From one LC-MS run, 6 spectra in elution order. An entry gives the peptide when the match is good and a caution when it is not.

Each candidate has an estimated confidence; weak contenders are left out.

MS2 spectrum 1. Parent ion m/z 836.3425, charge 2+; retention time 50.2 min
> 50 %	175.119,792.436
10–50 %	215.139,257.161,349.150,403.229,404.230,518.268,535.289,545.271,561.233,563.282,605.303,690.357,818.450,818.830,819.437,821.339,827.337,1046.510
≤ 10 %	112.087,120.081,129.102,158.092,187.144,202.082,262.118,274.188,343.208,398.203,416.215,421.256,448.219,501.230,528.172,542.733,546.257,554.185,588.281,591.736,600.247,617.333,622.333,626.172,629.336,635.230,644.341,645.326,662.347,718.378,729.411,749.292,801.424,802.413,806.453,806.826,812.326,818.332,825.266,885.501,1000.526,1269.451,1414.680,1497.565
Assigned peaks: 175.119 -> y1, 827.337 -> p-18^2, 403.229 -> y3, 1046.510 -> y9, 1269.451 -> b12, 1497.565 -> b14, 158.092 -> y1-17, 626.172 -> b6, 501.230 -> y4-17, 825.266 -> b8, 718.378 -> y6, 112.087 -> imm. R-17
Ranked matches:
* SANAEDAQELSDVER with a calcium ion in place of two protons (+37.947 Da) (unlocalised) (prob. 35%)
* other (prob. 65%)

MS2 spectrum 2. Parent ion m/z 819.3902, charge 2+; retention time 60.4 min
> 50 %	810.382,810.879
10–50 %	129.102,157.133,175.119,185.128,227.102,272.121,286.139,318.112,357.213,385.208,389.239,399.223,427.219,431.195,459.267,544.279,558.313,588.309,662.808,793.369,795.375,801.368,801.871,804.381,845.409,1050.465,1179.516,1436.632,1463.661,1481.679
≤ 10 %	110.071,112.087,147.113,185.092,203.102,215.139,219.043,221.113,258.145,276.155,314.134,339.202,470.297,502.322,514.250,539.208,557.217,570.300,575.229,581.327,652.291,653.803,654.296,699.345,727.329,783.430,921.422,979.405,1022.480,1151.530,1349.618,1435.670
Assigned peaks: 810.879 -> p-17^2, 810.382 -> p-18^2, 175.119 -> y1, 662.808 -> y11^2, 459.267 -> y4, 1179.516 -> b10, 157.133 -> a2, 793.369 -> b7, 1463.661 -> b13, 1050.465 -> b9, 588.309 -> y5, 845.409 -> y7, 185.128 -> b2, 1436.632 -> y12-17, 654.296 -> y11-17^2, 653.803 -> y11-18^2, 570.300 -> y5-18, 979.405 -> y8-17, 921.422 -> b8, 727.329 -> y12^2, 1435.670 -> a13, 699.345 -> y6-18, 112.087 -> imm. R-17, 1349.618 -> b12, 1022.480 -> a9
Ranked matches:
* AIEQSIEQEEGLNR + a sodium ion in place of a proton (+21.982 Da) (site open) (prob. 90%)

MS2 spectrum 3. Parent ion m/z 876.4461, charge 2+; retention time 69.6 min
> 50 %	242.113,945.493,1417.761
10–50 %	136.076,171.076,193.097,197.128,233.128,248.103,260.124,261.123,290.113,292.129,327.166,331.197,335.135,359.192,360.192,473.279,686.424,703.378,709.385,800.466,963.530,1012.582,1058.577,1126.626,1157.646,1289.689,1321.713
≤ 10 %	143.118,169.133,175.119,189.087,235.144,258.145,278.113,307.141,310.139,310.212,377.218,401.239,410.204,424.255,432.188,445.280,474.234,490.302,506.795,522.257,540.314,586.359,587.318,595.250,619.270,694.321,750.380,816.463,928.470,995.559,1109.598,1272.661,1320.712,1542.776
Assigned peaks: 945.493 -> y8, 1417.761 -> y12, 1058.577 -> y9, 193.097 -> a1, 335.135 -> b2, 360.192 -> int PYV, 1157.646 -> y10, 136.076 -> imm. Y, 473.279 -> int PYVL, 1321.713 -> y11 iso1, 709.385 -> y12^2, 595.250 -> b4, 1320.712 -> y11, 175.119 -> y1, 310.212 -> int VLP, 474.234 -> int NPYV, 432.188 -> b3, 928.470 -> y8-17, 694.321 -> b5, 307.141 -> a2
Ranked matches:
* [Carbamidomethyl]-YNPYVLPVQC[Carbamidomethyl]TGKR (prob. 35%)
* other (prob. 65%)

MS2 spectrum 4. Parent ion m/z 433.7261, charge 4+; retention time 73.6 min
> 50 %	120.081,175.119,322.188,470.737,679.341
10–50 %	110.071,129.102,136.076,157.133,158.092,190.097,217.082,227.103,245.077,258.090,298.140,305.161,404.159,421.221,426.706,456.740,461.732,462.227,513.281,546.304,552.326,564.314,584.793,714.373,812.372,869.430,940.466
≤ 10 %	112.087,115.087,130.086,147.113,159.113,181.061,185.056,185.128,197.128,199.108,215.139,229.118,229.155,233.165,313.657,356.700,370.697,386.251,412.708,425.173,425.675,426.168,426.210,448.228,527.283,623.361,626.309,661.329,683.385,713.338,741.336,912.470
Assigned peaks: 322.188 -> y2, 470.737 -> b8^2, 679.341 -> y5, 175.119 -> y1, 120.081 -> imm. F, 564.314 -> y4, 305.161 -> y2-17, 940.466 -> b8, 869.430 -> b7, 245.077 -> int DE, 227.103 -> int PE, 298.140 -> int PEA, 546.304 -> y4-18, 584.793 -> b10^2, 426.706 -> b7-17^2, 158.092 -> y1-17, 258.090 -> int PC[Carbamidomethyl], 217.082 -> int DE-28, 462.227 -> b8-17^2, 461.732 -> b8-18^2, 157.133 -> int AI-28, 626.309 -> b5-17, 370.697 -> b6^2, 661.329 -> y5-18, 199.108 -> int PE-28, 912.470 -> a8, 386.251 -> b3, 426.210 -> b7-18^2, 185.128 -> int AI, 527.283 -> b9^2, 313.657 -> b5-17^2, 229.118 -> int ID, 112.087 -> imm. R-17
Ranked matches:
* KTRPC[Carbamidomethyl]PEAIDEIFR (prob. 99%)
Molecular formula: C75H122N22O23S | Residues whose order the peaks leave open: K1-R3, P4-P6, E11-I12

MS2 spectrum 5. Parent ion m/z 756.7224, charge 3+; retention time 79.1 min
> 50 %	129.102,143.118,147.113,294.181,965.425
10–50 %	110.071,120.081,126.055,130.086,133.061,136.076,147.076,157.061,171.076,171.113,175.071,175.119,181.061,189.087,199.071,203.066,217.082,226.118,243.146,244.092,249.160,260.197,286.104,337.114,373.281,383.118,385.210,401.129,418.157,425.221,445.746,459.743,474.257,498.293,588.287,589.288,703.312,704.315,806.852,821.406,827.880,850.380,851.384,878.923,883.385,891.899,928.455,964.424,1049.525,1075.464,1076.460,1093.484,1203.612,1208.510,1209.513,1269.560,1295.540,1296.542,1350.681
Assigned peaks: 147.113 -> y1, 129.102 -> y1-18, 143.118 -> a2, 130.086 -> y1-17, 120.081 -> imm. F, 110.071 -> imm. H, 171.113 -> b2, 891.899 -> b16^2, 260.197 -> y2, 1203.612 -> y10, 928.455 -> y16^2, 1049.525 -> y18^2, 883.385 -> b16-17^2, 459.743 -> b9^2, 373.281 -> y3, 1350.681 -> y11, 821.406 -> y14^2, 878.923 -> y15^2
Ranked matches:
* AVNKVDGPHFTENDEEILLK (prob. 99%)
Molecular formula: C100H158N26O34 | Residues whose order the peaks leave open: A1-V2, N3-K4, G7-H9, T11-E16

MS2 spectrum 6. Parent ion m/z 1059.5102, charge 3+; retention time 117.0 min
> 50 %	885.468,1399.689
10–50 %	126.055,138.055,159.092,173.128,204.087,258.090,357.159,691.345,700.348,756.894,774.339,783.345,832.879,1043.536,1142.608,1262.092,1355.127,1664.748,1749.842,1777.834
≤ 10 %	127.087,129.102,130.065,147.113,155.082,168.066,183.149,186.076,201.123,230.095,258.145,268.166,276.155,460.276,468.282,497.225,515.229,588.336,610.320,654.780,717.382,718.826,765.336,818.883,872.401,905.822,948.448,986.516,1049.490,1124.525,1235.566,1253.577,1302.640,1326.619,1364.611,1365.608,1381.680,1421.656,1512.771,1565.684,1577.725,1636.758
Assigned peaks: nothing assigned
Ranked matches: unidentified

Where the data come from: The specimen is from Bos taurus. Limited proteolysis coupled to mass spectrometry (LiP-MS) was used to map structural changes in the rod cyclic nucleotide-gated channel when it binds calmodulin, directly in native bovine rod outer segment membranes. Membrane suspensions were incubated with increasing amounts of calmodulin (0-3 ug) and briefly digested with proteinase K (LiP), or mock-treated with water as trypsin-only controls, in quadruplicates. The protease used was trypsin. Acquisition details: instrument Orbitrap Exploris 480, fragmentation HCD.